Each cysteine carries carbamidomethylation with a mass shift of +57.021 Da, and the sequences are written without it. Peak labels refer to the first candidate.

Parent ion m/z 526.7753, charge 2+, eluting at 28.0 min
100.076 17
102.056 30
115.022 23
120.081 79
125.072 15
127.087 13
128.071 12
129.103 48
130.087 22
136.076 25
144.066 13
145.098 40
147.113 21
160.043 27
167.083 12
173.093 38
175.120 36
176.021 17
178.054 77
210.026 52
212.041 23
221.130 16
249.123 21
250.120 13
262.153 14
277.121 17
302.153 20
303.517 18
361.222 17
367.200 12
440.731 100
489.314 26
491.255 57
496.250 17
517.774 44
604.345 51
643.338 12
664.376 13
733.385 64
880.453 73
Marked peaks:
| m/z | ion |
|---|---|
| 175.120 | y1 +R |
| 262.153 | y2 +S |
| 361.222 | y3 +V |
| 489.314 | y4 +K |
| 604.345 | y5 +D |
| 733.385 | y6 +E |
| 367.200 | y6(2+) |
| 880.453 | y7 +F |
| 440.731 | y7(2+) |
| 491.255 | y8(2+) +T |
| 173.093 | b2 +AT |
| 302.153 | b3-H2O |
| 145.098 | a2 |
| 517.774 | precursor-H2O(2+) |
| 221.130 | internal-TF-CO |
| 249.123 | internal-TF |
| 277.121 | internal-FE |
| 102.056 | immonium E |
| 120.081 | immonium F |
Putative peptide: ATFEDKVSR
Conf.: 0.99
Mods: none
Molecular formula: C45H73N13O16
Calculated mass: 1051.5298 Da
Precursor mass error: +5.9 ppm
Explained intensity: 61%
Cleavages seen: 8 of 8
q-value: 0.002
Precursor neutral mass: 1051.536 Da

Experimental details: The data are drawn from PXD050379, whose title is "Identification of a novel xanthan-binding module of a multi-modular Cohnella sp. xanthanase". Taxon: Cohnella sp. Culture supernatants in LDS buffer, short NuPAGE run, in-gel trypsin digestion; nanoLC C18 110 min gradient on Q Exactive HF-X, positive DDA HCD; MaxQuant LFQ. Recorded for this sample: strain: 56 VKM B-36720; genome: JAZDQE000000000; material: culture supernatant (secretome); extract: in-gel tryptic digest. Proteolytic enzyme: trypsin. Ions fragmented via HCD.